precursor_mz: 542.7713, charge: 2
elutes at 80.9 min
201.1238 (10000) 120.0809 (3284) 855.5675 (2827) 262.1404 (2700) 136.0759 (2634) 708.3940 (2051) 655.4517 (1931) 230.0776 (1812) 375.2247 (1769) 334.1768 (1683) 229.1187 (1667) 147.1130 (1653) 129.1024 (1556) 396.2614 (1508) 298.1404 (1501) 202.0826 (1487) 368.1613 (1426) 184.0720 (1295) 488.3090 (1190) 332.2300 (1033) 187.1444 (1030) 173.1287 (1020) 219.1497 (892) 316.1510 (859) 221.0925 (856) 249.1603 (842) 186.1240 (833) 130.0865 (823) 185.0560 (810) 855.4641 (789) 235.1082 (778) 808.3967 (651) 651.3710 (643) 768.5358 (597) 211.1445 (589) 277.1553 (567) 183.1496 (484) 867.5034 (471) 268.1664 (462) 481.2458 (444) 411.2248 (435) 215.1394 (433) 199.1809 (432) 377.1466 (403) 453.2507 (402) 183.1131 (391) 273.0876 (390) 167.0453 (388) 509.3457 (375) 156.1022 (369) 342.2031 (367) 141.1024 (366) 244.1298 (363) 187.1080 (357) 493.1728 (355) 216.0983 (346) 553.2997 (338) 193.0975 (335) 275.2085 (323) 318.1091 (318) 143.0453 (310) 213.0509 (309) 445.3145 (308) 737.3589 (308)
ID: NDFGYLIDK
Confidence in the match: 0.50
Alternative assignments: NDFGYIIDK [0.50]
These differ only by I and L, which have the same mass.
Neutral mass: 1083.528 Da
Identified fragments for the first candidate:
120.0809,immonium F
129.1024,y1-H2O
130.0865,y1-NH3
136.0759,immonium Y
147.1130,y1
202.0826,a2
213.0509,b2-NH3
230.0776,b2
244.1298,y2-H2O
262.1404,y2
334.1768,internal GYL
342.2031,internal LID
368.1613,internal FGY
375.2247,y3
377.1466,b3
481.2458,internal FGYL
488.3090,y4
651.3710,y5
708.3940,y6
855.4641,y7
Apparently also in the isolation window: DISILPLGKK/2 at m/z 542.34, with b2 229.1187, y2 275.2085, b3 316.1510, y3 332.2300, y4 445.3145, y6 655.4517, y7 768.5358, y8 855.5675

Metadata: Sample organism: Fusobacterium nucleatum subsp. nucleatum ATCC 23726. Experimental condition: strain: ATCC 23726; material: cells; genome: NZ_CP028109.1. Cleaved with trypsin. Fragment spectra were generated by HCD and measured on Orbitrap Fusion.